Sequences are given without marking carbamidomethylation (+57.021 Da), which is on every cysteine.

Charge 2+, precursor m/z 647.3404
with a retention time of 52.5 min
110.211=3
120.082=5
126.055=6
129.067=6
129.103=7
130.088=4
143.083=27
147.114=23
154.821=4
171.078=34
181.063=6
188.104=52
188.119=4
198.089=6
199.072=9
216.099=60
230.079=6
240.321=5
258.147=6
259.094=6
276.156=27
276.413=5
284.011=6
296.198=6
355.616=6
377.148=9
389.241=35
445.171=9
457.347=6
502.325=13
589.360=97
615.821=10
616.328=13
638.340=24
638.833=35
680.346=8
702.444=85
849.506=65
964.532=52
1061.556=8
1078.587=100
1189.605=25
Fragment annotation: immonium F = 120.082 | y1-H2O = 129.103 | y1-NH3 = 130.088 | y1 = 147.114 | a2 = 188.104 | b2-H2O = 198.089 | b2-NH3 = 199.072 | b2 = 216.099 | int(ND) = 230.079 | y2-H2O = 258.147 | y2 = 276.156 | int(NDF) = 377.148 | y3 = 389.241 | b4 = 445.171 | y4 = 502.325 | y5 = 589.360 | parent-H2O++ = 638.340 | parent-NH3++ = 638.833 | y6 = 702.444 | y7 = 849.506 | y8 = 964.532 | y9-NH3 = 1061.556 | y9 = 1078.587
Call: NTNDFLSLLEK, probability 99%
Theoretical neutral mass: 1292.6612 Da | Precursor error: +3.9 ppm | Share of listed intensity explained: 80% | Backbone bonds with an ion: 9 of 10 | Protein: Histone acetyltransferase type B catalytic subunit (HAT1, O14929) | Precursor neutral mass: 1292.666 Da

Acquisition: Sample source (organism): Homo sapiens. Frag. method: HCD.